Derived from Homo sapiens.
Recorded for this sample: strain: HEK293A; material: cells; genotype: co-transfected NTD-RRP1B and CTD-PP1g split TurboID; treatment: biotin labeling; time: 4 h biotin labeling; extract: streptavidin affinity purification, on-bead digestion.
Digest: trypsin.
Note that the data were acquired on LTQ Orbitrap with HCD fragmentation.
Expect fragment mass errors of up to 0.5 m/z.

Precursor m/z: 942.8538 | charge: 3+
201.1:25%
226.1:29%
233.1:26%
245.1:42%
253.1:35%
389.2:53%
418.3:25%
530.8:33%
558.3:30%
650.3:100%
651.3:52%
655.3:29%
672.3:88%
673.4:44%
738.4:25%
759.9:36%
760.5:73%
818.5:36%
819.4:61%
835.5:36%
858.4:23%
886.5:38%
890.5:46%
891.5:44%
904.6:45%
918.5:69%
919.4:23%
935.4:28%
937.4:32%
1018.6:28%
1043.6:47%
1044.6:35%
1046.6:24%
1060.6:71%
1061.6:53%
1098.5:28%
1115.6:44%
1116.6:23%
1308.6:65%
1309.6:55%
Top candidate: LRAESDFVKFDTPFLPKPLFFRR
Confidence: 0.90
PTMs: none | Monoisotopic mass: 2825.5381 Da | Precursor error: +0.5 ppm | Intensity explained: 52% | Backbone bonds with an ion: 8 of 22 | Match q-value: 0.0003 | Organism: Homo sapiens | Neutral mass: 2825.540 Da | Residues the ladder does not order: L1-D6, F10-D11, T12-L15, P16-K17, L19-R23
Fragment annotation: 253.1 = b2-NH3; 418.3 = y6 2+; 530.8 = y8 2+; 672.3 = b6; 673.4 = b6 13C; 738.4 = y5; 759.9 = y12 2+; 818.5 = b14-H2O 2+ or y6-NH3; 819.4 = b7; 835.5 = y6; 918.5 = b8; 919.4 = b8 13C; 1018.6 = a9; 1043.6 = y8-NH3; 1044.6 = y8-NH3 13C; 1046.6 = b9; 1060.6 = y8; 1061.6 = y8 13C; 1308.6 = b11; 1309.6 = b11 13C